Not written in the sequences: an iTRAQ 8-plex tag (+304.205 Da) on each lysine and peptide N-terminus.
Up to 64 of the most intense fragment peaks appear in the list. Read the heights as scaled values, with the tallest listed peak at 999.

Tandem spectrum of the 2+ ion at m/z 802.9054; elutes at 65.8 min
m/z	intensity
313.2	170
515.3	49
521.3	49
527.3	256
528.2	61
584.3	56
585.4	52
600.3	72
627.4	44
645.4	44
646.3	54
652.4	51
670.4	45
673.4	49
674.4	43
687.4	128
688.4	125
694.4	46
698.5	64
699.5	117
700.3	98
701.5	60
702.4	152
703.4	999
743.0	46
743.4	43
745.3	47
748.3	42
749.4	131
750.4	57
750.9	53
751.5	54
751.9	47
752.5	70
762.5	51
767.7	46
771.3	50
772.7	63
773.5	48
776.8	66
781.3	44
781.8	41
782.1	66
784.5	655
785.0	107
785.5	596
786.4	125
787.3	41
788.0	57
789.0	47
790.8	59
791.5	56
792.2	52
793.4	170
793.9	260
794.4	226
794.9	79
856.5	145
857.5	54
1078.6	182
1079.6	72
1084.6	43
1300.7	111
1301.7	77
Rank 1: no confident match
Neutral mass: 1603.796 Da

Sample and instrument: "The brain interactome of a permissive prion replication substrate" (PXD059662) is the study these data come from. Species sampled: Mus musculus. The sample: material: brain; treatment: in vivo formaldehyde crosslinking (transcardiac perfusion); extract: anti-PrP immunoprecipitation eluate (HuM-D18 Fab), tryptic peptides. The digesting enzyme was trypsin. Fragmentation by CID; spectra measured on Orbitrap Fusion. Expect fragment mass errors of up to 0.5 m/z.